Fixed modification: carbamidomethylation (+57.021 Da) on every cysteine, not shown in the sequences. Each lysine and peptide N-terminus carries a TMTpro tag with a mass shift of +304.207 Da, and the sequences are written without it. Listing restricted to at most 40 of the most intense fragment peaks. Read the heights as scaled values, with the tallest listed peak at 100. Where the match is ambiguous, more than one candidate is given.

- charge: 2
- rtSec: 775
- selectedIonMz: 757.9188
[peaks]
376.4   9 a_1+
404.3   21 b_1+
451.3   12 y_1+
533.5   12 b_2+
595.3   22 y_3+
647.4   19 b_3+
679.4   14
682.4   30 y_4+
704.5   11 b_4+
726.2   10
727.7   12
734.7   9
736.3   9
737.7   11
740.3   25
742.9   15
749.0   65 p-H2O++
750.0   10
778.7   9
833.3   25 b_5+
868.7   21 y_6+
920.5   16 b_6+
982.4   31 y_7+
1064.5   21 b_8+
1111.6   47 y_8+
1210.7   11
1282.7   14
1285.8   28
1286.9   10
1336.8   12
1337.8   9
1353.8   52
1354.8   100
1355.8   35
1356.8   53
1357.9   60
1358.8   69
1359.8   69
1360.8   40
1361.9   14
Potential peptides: {"VENGESGSK": "99%"}
Modifications: only the fixed ones
Formula: C51[13C]14H109N13[15N]4O23
Theoretical neutral mass: 1513.8233 Da
Error: -0.2 ppm
Bonds covered: 7 of 8
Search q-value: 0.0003
Protein match: Myosin light chain kinase, smooth muscle (Mylk, Q6PDN3)
Residues: 1308-1316
Organism: Mus musculus

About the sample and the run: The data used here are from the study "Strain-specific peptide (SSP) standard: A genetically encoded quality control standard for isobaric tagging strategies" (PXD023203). The biological source of the sample is Mus musculus. The sample: material: liver; mixed channels: liver from 8 mouse strains (129S1/SvImJ, A/J, C57BL/6J, CAST/EiJ, NOD/ShiLtJ, NZO/HlLtJ, PWK/PhJ, WSB/EiJ). Protease used: trypsin. Acquired on Orbitrap Eclipse with CID. Fragment m/z values are accurate only to about 0.5.